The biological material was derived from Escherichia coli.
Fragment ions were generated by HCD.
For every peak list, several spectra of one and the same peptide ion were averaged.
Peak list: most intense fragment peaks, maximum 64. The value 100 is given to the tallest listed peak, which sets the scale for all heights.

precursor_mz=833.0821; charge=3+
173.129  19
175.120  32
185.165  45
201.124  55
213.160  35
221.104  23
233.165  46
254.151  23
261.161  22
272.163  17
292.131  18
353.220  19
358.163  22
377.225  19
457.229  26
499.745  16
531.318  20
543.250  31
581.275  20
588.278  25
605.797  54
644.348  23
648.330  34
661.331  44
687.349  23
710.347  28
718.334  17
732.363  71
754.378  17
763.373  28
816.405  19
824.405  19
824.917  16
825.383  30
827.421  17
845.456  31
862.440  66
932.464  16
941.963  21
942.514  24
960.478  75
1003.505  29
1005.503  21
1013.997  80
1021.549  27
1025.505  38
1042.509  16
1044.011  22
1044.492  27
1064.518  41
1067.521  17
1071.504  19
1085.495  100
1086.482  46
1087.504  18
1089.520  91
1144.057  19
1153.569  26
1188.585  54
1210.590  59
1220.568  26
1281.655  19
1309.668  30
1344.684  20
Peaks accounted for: 175.120 is y1 +R; 661.331 is y6; 732.363 is y7 +A; 845.456 is y8 +L; 960.478 is y9 +N(+0.98); 1089.520 is y10 +E; 1188.585 is y11 +V; 644.348 is y12(2+) +V; 1344.684 is y13 +G; 763.373 is b6; 862.440 is b7 +V; 1025.505 is b8 +Y; 1153.569 is b9 +Q; 1210.590 is b10 +G; 605.797 is b10(2+); 1309.668 is b11 +V; 1071.504 is y10-18; 201.124 is b3-18(2+); 1281.655 is a11; 827.421 is precursor-17(3+); 254.151 is internal LAS-18; 272.163 is internal LAS; 292.131 is internal YQ; 358.163 is internal EN(+0.98)L; 457.229 is internal VEN(+0.98)L
Leading candidate: RYVESQVYQGVVEN(+0.98)LASEQAAR (near certain, 99%)
Molecular formula: C107H169N31O38 | Matched intensity: 47% | Bond coverage: 12 of 21 | Species: Escherichia coli